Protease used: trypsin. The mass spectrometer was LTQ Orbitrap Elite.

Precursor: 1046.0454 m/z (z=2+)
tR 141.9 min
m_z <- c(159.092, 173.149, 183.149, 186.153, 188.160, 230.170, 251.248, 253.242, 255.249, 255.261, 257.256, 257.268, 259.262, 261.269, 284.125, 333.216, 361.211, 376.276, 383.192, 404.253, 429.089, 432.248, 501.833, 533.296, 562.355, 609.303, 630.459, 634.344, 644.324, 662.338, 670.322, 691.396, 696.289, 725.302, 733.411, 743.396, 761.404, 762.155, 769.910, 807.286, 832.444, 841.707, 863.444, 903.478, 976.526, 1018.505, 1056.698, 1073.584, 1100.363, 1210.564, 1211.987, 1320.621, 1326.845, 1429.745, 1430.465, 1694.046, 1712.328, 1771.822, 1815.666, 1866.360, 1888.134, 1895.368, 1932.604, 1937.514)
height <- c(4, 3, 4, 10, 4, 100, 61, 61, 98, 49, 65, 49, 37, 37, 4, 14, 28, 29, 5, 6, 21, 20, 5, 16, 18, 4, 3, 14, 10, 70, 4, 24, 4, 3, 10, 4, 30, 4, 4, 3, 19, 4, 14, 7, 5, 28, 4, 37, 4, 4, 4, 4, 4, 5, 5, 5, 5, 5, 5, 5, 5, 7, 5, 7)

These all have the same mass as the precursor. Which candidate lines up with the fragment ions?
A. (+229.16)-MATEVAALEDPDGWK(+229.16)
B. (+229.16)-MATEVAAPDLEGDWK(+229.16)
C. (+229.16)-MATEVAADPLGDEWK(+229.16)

C. Matching b and y ions: 10 for A, 12 for B and 15 for C.

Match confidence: high
Peak assignments: whole tag (230.17); b4 (662.34); y7 (1073.58); b5 (761.40); y1 (376.28); b8 (1018.51); b1 (361.21); y3 (691.40); b2 (432.25); b6 (832.44); y2 (562.36); b3 (533.30); a4 (634.34); a1 (333.22); y5 (863.44); a5 (733.41); b4-18 (644.32); b7 (903.48); a2 (404.25); y11 (1429.75); internal DPLG (383.19); y6 (976.53); internal ADP (284.13); immonium W (159.09); b5-18 (743.40)